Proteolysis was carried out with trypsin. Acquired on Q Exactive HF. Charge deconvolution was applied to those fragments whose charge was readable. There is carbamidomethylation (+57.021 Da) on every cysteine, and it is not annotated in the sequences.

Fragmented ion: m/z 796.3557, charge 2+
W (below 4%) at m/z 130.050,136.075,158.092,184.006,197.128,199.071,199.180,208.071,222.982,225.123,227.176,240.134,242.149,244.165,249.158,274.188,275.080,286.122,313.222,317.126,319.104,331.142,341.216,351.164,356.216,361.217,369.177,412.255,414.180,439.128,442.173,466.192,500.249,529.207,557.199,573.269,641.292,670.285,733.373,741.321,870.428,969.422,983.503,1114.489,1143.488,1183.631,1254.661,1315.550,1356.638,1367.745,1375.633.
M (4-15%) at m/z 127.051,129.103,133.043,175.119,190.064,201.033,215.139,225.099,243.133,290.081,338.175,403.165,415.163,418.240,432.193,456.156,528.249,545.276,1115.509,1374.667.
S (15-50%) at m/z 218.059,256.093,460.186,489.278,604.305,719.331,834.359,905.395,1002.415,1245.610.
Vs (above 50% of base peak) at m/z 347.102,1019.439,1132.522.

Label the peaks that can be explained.
y1 +R = 175.119, y2 +V = 274.188, y3 +S = 361.217, y4 +G = 418.240, y5 +A = 489.278, y6 +D = 604.305, y7 +D = 719.331, y8 +D = 834.359, y9 +A = 905.395, y10 +N = 1019.439, y11 +L = 1132.522, y12 +L = 1245.610, b2 +GC = 218.059, b3 +E = 347.102, b4 +L = 460.186, b5 +L = 573.269, y1-NH3 = 158.092, y7-H2O(2+) = 351.164, y10-NH3 = 1002.415, y13-H2O = 1356.638, b4-H2O = 442.173, b6-NH3 = 670.285, b7-NH3 = 741.321, a2 = 190.064, a3 = 319.104, a4 = 432.193, a5 = 545.276, internal LL-CO = 199.180, internal EL-CO = 215.139, internal EL-H2O = 225.123, internal LL = 227.176, internal EL = 243.133, internal CE = 290.081, internal LLN = 341.216, internal ELL = 356.216, internal CEL = 403.165, internal LLNA = 412.255, C(cam) immonium = 133.043

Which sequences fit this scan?
GCELLNADDDAGSVR [near certain]

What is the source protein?
Thioredoxin (VDGE_04529, A0A444S3T8), residues 159 to 173; it is shared, with other genes numbering 1.

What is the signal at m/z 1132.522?
The peak at m/z 1132.522 is the ion y11, which here means the last 11 residues (LNADDDAGSVR), charge 1+.

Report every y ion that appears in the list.
y1, y2, y3, y4, y5, y6, y7, y8, y9, y10, y11 and y12.

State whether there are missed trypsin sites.
No site was missed.